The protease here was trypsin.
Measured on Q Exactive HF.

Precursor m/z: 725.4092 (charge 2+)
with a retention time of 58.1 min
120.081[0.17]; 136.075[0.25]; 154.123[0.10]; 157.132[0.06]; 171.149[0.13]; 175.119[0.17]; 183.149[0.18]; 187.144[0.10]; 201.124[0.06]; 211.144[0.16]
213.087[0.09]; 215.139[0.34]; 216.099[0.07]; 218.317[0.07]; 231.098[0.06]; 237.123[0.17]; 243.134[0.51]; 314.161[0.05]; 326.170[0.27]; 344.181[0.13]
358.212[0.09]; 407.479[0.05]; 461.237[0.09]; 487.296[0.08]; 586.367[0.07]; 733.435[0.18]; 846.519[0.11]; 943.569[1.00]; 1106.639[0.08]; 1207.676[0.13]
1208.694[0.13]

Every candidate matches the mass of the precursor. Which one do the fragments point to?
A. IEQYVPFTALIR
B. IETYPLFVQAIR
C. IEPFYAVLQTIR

Pick B, IETYPLFVQAIR.

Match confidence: almost certain
Fragment annotation: 120.08 is imm(F), 136.08 is imm(Y), 175.12 is y1, 183.15 is int PL-CO, 211.14 is int PL, 213.09 is int ET-H2O, 215.14 is a2, 231.10 is int ET, 243.13 is b2, 326.17 is b3-H2O, 344.18 is b3, 358.21 is int PLF, 487.30 is y4, 586.37 is y5, 733.44 is y6, 846.52 is y7, 943.57 is y8, 1106.64 is y9, 1207.68 is y10